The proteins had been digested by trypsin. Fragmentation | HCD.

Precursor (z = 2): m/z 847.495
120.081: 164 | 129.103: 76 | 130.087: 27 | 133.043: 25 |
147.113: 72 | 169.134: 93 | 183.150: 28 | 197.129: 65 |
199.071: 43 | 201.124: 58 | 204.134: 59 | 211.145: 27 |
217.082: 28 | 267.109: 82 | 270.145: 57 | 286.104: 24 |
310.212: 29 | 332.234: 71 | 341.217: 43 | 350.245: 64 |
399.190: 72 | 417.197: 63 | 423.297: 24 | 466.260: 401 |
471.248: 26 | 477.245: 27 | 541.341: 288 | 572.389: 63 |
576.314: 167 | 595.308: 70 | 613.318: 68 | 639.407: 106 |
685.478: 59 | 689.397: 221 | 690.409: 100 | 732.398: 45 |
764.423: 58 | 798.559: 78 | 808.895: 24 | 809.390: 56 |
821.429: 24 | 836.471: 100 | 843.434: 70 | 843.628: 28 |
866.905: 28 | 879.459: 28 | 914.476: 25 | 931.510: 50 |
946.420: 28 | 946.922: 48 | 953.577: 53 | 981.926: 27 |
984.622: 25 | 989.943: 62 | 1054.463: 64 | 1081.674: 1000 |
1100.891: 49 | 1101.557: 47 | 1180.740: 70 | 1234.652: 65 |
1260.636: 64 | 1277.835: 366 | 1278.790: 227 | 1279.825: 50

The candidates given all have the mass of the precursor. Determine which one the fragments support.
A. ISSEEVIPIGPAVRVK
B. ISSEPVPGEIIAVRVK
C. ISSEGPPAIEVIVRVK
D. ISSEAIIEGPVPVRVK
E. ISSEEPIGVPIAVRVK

B
Per candidate, the matched b and y ions number 5 for A, 12 for B, 4 for C, 5 for D and 6 for E.

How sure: 99%
Labelled peaks: 129.103 y1-H2O; 130.087 y1-NH3; 147.113 y1; 201.124 b2; 270.145 b3-H2O; 399.190 b4-H2O; 417.197 b4; 541.341 y10^2; 572.389 y5; 595.308 b6-H2O; 613.318 b6; 639.407 y12^2; 685.478 y6; 798.559 y7; 984.622 y9; 1081.674 y10; 1180.740 y11